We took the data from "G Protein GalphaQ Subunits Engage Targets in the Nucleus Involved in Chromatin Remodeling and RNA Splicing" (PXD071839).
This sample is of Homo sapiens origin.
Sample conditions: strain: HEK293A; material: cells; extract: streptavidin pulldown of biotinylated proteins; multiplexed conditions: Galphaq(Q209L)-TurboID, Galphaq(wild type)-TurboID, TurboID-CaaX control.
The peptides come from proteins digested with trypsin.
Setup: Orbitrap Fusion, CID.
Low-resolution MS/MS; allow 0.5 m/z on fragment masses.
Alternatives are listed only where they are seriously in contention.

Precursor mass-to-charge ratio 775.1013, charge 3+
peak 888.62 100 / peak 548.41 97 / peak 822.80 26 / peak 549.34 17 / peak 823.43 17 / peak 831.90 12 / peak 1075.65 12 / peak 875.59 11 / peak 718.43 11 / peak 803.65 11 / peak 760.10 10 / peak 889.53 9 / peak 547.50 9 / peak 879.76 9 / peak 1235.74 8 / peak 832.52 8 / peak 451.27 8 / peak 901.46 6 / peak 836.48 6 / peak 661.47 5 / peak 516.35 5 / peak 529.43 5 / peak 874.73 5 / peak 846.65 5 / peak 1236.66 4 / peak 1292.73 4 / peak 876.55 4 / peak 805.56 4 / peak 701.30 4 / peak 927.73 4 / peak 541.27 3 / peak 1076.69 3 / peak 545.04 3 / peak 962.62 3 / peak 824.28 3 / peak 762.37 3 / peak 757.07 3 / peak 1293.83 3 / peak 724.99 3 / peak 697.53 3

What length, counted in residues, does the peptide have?
Its length is 16 residues.

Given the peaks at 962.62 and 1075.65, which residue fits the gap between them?
Gap of 113.03 observed, consistent with residue mass 113.08 for leucine or isoleucine (L/I).

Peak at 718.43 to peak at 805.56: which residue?
Observed difference: 87.13. Matching residue: serine (S). Residue mass: 87.03.

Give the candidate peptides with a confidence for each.
[+304.2071]-LMNVLSLC[+57.0215]GPESGLPK[+304.2071] (99%)

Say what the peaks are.
451.27 -> y1; 516.35 -> y7²⁺; 545.04 -> y8²⁺; 548.41 -> y2; 661.47 -> y3; 718.43 -> y4; 724.99 -> y11²⁺; 760.10 -> b11²⁺; 762.37 -> b4; 803.65 -> b12²⁺; 805.56 -> y5; 822.80 -> b13-H2O²⁺ or y13-NH3²⁺; 831.90 -> b13²⁺; 875.59 -> b5; 876.55 -> b5+i; 879.76 -> b14-H2O²⁺ or y14-NH3²⁺; 888.62 -> b14²⁺; 962.62 -> b6; 1075.65 -> b7; 1076.69 -> b7+i; 1235.74 -> b8; 1236.66 -> b8+i; 1292.73 -> b9; 1293.83 -> b9+i